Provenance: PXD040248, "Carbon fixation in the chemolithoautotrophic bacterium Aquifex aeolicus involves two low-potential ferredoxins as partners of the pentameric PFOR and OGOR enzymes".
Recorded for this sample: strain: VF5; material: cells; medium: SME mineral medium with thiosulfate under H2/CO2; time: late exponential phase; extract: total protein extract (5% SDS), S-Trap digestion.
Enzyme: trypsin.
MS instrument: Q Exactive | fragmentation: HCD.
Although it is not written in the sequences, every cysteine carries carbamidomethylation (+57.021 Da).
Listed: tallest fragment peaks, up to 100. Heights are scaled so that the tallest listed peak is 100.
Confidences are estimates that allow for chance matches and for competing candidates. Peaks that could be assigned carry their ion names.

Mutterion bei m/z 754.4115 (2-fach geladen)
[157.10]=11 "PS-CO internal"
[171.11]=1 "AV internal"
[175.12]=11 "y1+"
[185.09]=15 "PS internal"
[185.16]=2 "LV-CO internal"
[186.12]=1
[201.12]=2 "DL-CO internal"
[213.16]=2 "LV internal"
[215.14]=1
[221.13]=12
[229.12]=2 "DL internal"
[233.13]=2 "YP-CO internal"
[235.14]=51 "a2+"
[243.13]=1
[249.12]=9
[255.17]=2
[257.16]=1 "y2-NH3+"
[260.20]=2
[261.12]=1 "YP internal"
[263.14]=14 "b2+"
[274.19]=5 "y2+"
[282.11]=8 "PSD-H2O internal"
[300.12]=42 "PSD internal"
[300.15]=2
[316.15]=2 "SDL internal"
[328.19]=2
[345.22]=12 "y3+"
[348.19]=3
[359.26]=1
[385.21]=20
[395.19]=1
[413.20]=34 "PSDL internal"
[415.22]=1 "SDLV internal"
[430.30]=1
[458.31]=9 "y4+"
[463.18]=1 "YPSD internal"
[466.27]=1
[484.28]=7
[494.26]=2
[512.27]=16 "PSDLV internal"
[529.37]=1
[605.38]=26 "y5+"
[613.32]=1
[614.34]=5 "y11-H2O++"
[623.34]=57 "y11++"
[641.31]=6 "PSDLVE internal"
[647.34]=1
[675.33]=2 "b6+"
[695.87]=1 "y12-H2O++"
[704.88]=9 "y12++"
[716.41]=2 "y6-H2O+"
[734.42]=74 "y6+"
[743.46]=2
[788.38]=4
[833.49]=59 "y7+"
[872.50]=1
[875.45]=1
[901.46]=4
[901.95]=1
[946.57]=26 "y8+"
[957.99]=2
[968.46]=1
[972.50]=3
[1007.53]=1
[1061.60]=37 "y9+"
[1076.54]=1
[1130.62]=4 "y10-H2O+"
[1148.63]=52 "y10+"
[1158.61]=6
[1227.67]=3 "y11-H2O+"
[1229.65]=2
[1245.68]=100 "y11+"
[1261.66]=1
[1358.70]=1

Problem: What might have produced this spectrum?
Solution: VYPSDLVEFLAVR
Reliability: 0.99
Runners-up: none
Apparently also in the isolation window: TFVLADEKEDELEDVVAVLK/3 at m/z 754.73, with b2+ 249.12, y2+ 260.20, b3+ 348.19, y3+ 359.26, y4+ 430.30, y5+ 529.37, b6+ 647.34, y7+ 743.46, y8+ 872.50, y12+ 1358.70